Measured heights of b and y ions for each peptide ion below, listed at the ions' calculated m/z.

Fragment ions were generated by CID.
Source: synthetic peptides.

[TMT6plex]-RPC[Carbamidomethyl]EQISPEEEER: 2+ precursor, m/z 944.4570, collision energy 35
304.162 29 y2
386.271 27 b1
433.204 19 y3
507.274 1 b6++
550.790 3 b7++
562.247 40 y4
643.355 3 b3
663.837 11 b9++
691.289 4 y5
703.299 1 y11++
728.359 25 b10++
751.825 5 y12++
772.397 42 b4
788.342 29 y6
792.880 25 b11++
857.401 59 b12++
875.374 29 y7
900.456 40 b5
988.458 10 y8
1013.540 21 b6
1100.572 33 b7
1116.517 32 y9
1197.625 1 b8
1245.559 7 y10
1326.667 51 b9
1455.710 32 b10
1502.643 100 y12
1584.753 47 b11
1713.795 37 b12

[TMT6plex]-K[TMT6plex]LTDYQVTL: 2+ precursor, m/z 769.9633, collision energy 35
458.797 31 b4++
540.329 6 b5++
587.428 2 b1
604.358 79 b6++
623.340 2 y5
653.892 100 b7++
700.512 1 b2
704.416 51 b8++
738.367 2 y6
916.587 8 b4
1079.650 3 b5
1207.709 5 b6
1306.777 3 b7

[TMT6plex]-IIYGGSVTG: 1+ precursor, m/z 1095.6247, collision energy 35
343.254 48 b1
420.209 2 y5
456.338 100 b2
477.230 2 y6
619.402 66 b3
640.294 4 y7
676.423 35 b4
733.445 32 b5
753.378 7 y8
820.477 90 b6
919.545 52 b7
1020.593 18 b8